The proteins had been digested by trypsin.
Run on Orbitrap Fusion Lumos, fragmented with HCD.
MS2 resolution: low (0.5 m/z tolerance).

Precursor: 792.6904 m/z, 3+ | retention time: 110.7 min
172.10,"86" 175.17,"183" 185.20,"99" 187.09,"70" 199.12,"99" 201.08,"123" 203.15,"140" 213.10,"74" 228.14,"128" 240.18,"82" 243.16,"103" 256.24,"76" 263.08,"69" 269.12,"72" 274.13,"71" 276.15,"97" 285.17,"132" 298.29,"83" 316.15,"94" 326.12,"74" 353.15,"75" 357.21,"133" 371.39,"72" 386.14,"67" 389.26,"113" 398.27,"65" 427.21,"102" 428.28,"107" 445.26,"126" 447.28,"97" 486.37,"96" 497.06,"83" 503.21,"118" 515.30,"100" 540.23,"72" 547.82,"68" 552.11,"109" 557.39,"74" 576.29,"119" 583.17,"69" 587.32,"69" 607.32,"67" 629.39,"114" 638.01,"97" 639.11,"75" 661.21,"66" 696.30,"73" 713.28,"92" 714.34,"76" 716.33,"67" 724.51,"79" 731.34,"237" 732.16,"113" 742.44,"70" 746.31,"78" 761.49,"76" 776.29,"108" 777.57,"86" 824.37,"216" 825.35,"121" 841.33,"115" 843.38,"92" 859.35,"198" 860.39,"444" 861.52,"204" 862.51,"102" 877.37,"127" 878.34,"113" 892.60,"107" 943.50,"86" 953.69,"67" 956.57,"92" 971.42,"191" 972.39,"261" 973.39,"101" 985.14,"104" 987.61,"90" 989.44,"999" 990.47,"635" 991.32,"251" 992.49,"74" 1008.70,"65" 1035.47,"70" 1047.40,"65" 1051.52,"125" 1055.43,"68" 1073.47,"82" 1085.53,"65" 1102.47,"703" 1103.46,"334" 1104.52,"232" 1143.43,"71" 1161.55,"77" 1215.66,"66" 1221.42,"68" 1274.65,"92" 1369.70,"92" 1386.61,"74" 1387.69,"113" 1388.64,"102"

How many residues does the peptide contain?
21 residues in total.

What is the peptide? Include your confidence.
1) MAEDEAETIGNLIEEC[+125.0477]GGLEK | 99%

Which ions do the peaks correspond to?
- a2, 175.17
- b2, 203.15
- y2, 276.15
- y3, 389.26
- y4-H2O, 428.28
- b4, 447.28
- y5, 503.21
- b10-H2O²⁺, 515.30
- b5, 576.29
- b12²⁺, 638.01
- y6, 731.34
- y6 iso1, 732.16
- b7, 776.29
- y7-NH3, 843.38
- b8-H2O, 859.35
- y7, 860.39
- y7 iso1, 861.52
- b8, 877.37
- y8-H2O, 971.42
- b9-H2O or y8-NH3, 972.39
- y8, 989.44
- b10, 1047.40
- y9-NH3, 1085.53
- y9, 1102.47
- y9 iso1, 1103.46
- b11-H2O, 1143.43
- b11, 1161.55
- y10, 1215.66
- b12, 1274.65
- y12, 1386.61
- b13, 1387.69
- b13 iso1, 1388.64

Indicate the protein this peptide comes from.
Importin subunit alpha-3 (KPNA4, O00629, Homo sapiens), residues 441 to 461.